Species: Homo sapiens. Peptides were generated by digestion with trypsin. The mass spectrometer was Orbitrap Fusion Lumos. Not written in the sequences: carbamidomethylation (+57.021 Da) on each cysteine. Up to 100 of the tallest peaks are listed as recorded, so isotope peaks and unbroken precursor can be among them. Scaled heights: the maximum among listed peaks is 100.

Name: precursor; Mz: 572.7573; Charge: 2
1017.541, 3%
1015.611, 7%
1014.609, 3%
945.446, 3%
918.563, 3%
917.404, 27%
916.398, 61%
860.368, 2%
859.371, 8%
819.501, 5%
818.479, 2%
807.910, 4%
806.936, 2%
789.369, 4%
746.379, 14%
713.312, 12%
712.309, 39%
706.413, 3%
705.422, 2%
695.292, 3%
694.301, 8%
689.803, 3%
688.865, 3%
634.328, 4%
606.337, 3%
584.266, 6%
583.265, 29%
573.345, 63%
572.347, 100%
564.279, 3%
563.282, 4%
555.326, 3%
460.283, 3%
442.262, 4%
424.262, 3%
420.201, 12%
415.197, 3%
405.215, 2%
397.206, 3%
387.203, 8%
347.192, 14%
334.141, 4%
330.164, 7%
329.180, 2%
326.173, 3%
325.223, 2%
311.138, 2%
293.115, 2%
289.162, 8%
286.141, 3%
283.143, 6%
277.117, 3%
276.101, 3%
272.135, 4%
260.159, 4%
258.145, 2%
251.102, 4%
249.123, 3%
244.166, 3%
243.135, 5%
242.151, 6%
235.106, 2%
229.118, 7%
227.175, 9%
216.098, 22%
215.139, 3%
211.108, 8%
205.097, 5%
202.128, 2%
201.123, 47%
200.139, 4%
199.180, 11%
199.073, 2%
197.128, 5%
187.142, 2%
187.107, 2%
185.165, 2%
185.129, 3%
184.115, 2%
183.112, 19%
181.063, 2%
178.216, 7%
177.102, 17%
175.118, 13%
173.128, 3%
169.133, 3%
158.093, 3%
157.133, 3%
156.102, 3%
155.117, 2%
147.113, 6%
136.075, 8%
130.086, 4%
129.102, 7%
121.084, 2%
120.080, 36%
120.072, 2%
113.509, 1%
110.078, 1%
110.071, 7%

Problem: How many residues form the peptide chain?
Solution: Residue count: 9.

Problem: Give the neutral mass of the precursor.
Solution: 1143.500 Da, calculated as (m/z − 1.00728) × 2.

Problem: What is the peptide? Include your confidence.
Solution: EVGFEYMNR
ID confidence: 0.99

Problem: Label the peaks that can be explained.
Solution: y_7 = 916.398, a_2 = 201.123, y_5 = 712.309, Imm-F = 120.080, y_4 = 583.265, y_7 isotope = 917.404, internal-GF-CO = 177.102, y_1 = 175.118, y_5 isotope = 713.312, y_3 = 420.201, y_5-H2O = 694.301, y_6 = 859.371, Imm-Y = 136.075, b_2-H2O = 211.108, y_2 = 289.162, b_2 = 229.118, y_4 isotope = 584.266, internal-GF = 205.097, y_2-NH3 = 272.135, internal-GFE = 334.141, y_5-NH3 = 695.292, b_3 = 286.141, b_4-H2O = 415.197, internal-FE = 277.117, internal-FE-CO = 249.123, y_1-NH3 = 158.093, y_6 isotope = 860.368, internal-EY = 293.115, a_3 = 258.145, Imm-F isotope = 121.084, a_2 isotope = 202.128

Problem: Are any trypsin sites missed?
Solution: No, none.

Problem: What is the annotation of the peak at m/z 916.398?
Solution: The ion at m/z 916.398 is y_7, corresponding to the last 7 residues (GFEYMNR), charge 1+.

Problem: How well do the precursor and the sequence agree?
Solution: Calculation gives m/z 572.7582, hence an error of -1.6 ppm.